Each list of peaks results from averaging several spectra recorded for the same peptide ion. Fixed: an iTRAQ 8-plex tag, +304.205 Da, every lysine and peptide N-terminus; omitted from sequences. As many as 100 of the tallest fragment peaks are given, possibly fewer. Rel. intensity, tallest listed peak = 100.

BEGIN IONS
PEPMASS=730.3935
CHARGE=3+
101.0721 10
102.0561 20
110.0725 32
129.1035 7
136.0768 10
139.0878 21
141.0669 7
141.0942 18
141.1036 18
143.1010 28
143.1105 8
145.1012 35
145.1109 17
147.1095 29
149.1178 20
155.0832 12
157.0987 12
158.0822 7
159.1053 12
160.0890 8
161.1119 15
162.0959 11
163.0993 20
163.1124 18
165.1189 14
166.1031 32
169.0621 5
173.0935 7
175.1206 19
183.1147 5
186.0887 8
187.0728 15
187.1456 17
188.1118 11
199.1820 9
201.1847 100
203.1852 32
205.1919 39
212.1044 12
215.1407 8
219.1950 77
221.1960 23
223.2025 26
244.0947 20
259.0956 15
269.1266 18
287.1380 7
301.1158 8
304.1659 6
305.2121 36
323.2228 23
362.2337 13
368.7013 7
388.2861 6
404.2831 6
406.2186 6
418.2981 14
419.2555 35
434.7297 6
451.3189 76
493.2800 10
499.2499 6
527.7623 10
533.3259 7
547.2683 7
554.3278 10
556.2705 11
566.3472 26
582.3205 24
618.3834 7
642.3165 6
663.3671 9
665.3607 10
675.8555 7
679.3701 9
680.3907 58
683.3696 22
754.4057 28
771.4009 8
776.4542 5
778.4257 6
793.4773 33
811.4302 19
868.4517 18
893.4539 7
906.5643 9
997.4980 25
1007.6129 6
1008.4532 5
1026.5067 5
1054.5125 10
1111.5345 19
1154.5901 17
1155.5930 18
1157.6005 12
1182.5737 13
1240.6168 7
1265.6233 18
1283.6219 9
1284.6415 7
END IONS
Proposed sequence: NYTAGGEGGATLINDK [0.99]
PTMs: only the fixed ones
Chemical formula: C80[13C]14H153N25[15N]2O32
Calculated mass: 2188.1585 Da
Cleavages seen: 15 of 15
Species: Escherichia coli
Residues whose order the peaks leave open: none
Assigned peaks: [(451.3189, "y_1"), (680.3907, "y_3"), (305.2121, "intact tag"), (419.2555, "b_1"), (793.4773, "y_4"), (754.4057, "b_4"), (566.3472, "y_2"), (997.4980, "b_7"), (582.3205, "b_2"), (683.3696, "b_3"), (102.0561, "imm. E"), (244.0947, "int. GGE"), (811.4302, "b_5"), (1111.5345, "b_9"), (868.4517, "b_6"), (1265.6233, "b_11-H2O"), (1155.5930, "a_10 M+1"), (1154.5901, "a_10"), (1182.5737, "b_10"), (554.3278, "a_2"), (1054.5125, "b_8"), (665.3607, "b_3-H2O"), (136.0768, "imm. Y"), (663.3671, "y_3-NH3"), (1283.6219, "b_11"), (906.5643, "y_5"), (301.1158, "int. GGEG"), (186.0887, "int. AGG"), (287.1380, "int. TAGG"), (1284.6415, "b_11 M+1"), (1007.6129, "y_6"), (1026.5067, "a_8"), (776.4542, "y_4-NH3")]

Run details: The biological material was derived from Escherichia coli. Ion dissociation was performed by HCD.